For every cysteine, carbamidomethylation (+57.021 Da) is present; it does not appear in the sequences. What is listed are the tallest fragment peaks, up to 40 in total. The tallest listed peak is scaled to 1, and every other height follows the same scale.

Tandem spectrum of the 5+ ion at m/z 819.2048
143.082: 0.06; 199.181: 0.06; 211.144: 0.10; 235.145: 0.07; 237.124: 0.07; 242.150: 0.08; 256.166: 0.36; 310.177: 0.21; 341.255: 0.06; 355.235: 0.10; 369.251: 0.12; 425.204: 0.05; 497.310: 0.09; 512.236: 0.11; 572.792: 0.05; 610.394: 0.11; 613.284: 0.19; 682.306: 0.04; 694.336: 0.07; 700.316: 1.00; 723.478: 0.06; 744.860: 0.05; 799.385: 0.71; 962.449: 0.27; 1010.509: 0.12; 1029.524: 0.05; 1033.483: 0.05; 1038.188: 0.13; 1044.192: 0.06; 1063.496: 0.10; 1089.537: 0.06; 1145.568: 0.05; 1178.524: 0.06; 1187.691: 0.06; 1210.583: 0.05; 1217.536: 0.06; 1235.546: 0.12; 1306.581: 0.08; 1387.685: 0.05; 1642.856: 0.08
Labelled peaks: y(2) +YK = 310.177 | y(3) +D = 425.204 | y(4) +S = 512.236 | y(5) +T = 613.284 | y(6) +S = 700.316 | y(7) +V = 799.385 | y(8) +Y = 962.449 | y(9) +T = 1063.496 | y(10) +D = 1178.524 | y(11) +G = 1235.546 | y(12) +A = 1306.581 | b(2) +AA = 143.082 | b(3) +L = 256.166 | b(4) +L = 369.251 | b(5) +Q = 497.310 | b(6) +L = 610.394 | b(7) +L = 723.478 | b(11) = 1187.691 | b(15) = 1642.856 | b(28)^3 = 1010.509 | b(29)^3 +T = 1044.192 | y(6)-18 = 682.306 | y(11)-18 = 1217.536 | a(4) = 341.255 | internal LQ = 242.150 | internal LLQ = 355.235
Rank 1: AALLQLLAQHQPQDDPKREGGIDYQAGDTYVSTSDYK
Estimated probability: 99%
Molecular formula: C178H275N49O62
Share of listed intensity explained: 83%
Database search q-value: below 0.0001
From protein: Cyclin-dependent kinase 13 (CDK13, Q14004)
Residues: 1300-1336

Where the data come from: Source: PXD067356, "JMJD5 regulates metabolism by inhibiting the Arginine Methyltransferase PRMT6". Species listed for the study: Homo sapiens and Mus musculus. Conditions of this sample: genotype: JMJD5 catalytically dead mutant. Peptides were produced with trypsin as the protease. The fragmentation method was HCD, and the measurements were made on Orbitrap Fusion Lumos.